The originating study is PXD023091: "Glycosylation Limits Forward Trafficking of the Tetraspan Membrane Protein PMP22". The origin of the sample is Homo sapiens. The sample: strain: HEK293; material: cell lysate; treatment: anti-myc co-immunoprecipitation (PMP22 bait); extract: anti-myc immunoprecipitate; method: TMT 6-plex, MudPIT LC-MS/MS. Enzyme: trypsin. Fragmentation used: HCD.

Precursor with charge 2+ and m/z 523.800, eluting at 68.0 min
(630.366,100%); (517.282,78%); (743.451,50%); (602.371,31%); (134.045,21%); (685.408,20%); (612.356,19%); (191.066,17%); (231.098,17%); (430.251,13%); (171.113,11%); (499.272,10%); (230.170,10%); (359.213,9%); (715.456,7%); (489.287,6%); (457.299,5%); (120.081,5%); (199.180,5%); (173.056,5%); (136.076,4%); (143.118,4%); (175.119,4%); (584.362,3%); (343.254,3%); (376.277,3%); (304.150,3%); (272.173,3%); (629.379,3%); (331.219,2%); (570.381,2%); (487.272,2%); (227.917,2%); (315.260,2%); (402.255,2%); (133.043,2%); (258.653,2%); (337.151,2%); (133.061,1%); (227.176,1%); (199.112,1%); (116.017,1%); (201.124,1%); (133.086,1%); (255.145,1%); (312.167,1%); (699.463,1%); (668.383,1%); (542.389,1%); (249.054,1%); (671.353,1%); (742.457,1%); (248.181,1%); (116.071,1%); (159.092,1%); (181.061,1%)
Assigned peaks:
| m/z | ion |
|---|---|
| 134.045 | y1 |
| 143.118 | internal LG-CO |
| 171.113 | internal LG |
| 173.056 | y2-H2O |
| 191.066 | y2 |
| 199.180 | internal IL-CO |
| 201.124 | internal SI |
| 227.176 | internal IL |
| 230.170 | whole tag |
| 304.150 | y3 |
| 331.219 | a1 |
| 359.213 | b1 |
| 402.255 | a2 |
| 430.251 | b2 |
| 489.287 | a3 |
| 499.272 | b3-H2O |
| 517.282 | b3 |
| 602.371 | a4 |
| 612.356 | b4-H2O |
| 630.366 | b4 |
| 715.456 | a5 |
| 743.451 | b5 |
Possible peptides:
* (+229.16)-EASILLGD (99%)
Chemical formula: C43[13C]4H80N9[15N]O16; Theoretical neutral mass: 1045.5858 Da; Explained intensity: 80%; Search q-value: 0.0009; Species: Homo sapiens; Residues whose order the peaks leave open: none